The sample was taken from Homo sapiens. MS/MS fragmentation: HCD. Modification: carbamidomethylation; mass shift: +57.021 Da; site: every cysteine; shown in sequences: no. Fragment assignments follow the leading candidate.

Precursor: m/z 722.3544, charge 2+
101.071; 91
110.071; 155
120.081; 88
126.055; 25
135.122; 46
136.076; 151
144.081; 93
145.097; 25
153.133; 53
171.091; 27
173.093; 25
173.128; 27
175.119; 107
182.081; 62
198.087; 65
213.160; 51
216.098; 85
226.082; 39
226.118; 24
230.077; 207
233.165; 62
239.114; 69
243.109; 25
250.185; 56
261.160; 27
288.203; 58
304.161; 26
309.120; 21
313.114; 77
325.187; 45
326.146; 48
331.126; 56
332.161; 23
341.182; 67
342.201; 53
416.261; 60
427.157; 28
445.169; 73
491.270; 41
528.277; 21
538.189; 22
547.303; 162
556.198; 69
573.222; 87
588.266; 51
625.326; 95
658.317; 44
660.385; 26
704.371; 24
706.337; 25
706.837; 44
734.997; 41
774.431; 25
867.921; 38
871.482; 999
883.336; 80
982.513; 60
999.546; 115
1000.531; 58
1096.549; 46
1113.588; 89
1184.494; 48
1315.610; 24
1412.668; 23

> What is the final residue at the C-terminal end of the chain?
Arginine, i.e. R.

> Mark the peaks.
175.119 is y1 +R, 288.203 is y2 +L, 416.261 is y3 +Q, 547.303 is y4 +M, 660.385 is y5 +I, 774.431 is y6 +N, 871.482 is y7 +P, 999.546 is y8 +Q, 1113.588 is y9 +N, 230.077 is b2 +DN, 331.126 is b3 +T, 445.169 is b4 +N, 573.222 is b5 +Q, 982.513 is y8-NH3, 1096.549 is y9-NH3, 313.114 is b3-H2O, 427.157 is b4-H2O, 556.198 is b5-NH3, 198.087 is int(NT-H2O), 216.098 is int(NT), 226.118 is int(QP), 243.109 is int(NQ), 325.187 is int(PNI), 101.071 is Q immonium

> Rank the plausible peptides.
DNTNQPNIMQLR, probability 0.99

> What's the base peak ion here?
The ion y7 gives the peak at m/z 871.482; it corresponds to the last 7 residues (PNIMQLR), charge 1+.

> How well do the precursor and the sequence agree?
m/z (calc) = 722.3541; error = +0.4 ppm.

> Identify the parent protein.
Protein transport protein Sec31A (SEC31A, O94979), residues 772 to 783.

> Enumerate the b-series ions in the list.
b2, b3, b4 and b5.